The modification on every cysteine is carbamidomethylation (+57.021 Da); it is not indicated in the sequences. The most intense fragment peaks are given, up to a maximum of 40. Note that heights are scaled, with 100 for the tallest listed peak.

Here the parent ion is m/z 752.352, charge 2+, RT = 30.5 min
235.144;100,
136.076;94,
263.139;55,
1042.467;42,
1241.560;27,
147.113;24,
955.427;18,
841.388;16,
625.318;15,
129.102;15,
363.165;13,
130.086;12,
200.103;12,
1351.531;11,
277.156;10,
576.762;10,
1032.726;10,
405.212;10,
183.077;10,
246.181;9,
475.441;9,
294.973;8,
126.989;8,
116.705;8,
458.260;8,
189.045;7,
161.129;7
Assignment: VYAQSNSESEYVK, probability 99%
Molecular formula: C65H98N16O25
Calculated monoisotopic mass: 1502.6889 Da
Matched intensity: 81%
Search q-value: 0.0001
Precursor neutral mass: 1502.689 Da
Fragment annotation: 129.102 (y1-H2O), 130.086 (y1-NH3), 136.076 (Imm-Y), 147.113 (y1), 200.103 (int AQ), 235.144 (a2), 246.181 (y2), 263.139 (b2), 363.165 (int YAQ), 576.762 (y10-H2O(2+)), 625.318 (y5), 841.388 (y7), 955.427 (y8), 1042.467 (y9), 1241.560 (y11)

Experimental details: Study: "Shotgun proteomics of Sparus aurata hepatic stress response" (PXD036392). The sample analysed here came from Sparus aurata. The sample: material: liver; trial: net handling; time: 45 days. Enzyme: trypsin. Tandem mass spectra were obtained on Q Exactive.